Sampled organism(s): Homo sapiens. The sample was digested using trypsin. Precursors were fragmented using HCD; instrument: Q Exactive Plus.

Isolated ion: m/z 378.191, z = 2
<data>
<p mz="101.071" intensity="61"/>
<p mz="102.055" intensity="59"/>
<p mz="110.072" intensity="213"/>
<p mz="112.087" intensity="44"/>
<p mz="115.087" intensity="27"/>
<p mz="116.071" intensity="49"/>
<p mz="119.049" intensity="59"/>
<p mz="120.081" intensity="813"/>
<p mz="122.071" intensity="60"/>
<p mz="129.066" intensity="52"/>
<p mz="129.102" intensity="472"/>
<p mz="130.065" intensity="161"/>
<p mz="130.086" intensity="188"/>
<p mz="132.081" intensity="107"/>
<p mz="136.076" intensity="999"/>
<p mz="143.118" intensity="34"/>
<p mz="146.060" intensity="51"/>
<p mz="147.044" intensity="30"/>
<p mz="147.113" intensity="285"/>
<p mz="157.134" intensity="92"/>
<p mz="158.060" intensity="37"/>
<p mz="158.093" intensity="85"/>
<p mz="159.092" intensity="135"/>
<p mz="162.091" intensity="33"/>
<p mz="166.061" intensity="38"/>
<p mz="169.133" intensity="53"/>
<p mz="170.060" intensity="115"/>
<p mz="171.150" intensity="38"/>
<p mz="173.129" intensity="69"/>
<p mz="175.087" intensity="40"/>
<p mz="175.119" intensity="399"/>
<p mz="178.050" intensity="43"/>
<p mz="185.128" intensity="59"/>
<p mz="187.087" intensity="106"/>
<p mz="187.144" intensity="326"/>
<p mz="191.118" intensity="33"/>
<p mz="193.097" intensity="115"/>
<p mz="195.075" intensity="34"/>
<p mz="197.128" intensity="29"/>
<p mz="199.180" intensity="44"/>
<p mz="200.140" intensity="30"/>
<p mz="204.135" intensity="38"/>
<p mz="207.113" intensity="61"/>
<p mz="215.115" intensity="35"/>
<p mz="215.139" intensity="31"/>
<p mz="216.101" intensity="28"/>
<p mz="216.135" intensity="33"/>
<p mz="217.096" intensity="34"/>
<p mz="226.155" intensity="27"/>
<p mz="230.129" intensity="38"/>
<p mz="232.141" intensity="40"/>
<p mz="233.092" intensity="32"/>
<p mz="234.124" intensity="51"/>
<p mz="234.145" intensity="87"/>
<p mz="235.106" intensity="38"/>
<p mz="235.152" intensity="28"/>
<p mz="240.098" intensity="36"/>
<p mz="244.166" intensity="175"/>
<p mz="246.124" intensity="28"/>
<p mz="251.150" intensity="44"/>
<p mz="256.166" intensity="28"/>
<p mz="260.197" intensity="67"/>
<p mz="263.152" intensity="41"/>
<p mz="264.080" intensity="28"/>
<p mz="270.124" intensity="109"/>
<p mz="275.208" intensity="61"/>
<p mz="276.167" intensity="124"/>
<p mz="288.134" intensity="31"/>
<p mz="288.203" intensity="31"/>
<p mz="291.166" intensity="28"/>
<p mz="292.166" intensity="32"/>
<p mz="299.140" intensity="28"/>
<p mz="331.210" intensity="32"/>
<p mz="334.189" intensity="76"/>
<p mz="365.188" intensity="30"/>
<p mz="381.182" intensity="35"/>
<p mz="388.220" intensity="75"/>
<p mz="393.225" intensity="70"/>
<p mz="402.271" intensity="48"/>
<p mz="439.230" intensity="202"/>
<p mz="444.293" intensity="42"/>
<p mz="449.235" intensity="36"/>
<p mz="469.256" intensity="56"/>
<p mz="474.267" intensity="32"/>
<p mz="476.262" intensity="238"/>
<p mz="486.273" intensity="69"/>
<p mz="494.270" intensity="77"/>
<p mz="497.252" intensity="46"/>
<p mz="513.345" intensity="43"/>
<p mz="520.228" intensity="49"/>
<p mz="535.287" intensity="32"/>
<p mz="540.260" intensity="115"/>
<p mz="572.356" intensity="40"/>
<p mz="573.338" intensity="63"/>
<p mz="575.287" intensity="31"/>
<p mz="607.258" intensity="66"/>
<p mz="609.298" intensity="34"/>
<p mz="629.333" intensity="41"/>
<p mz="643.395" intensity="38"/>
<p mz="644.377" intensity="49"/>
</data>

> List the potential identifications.
GYFPSGK
Chance of being right: 95%

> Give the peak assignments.
mz,ion
147.113,y1
204.135,y2
291.166,y3
388.220,y4
535.287,y5
129.102,y1-H2O
130.086,y1-NH3
193.097,a2
120.081,Imm-F
136.076,Imm-Y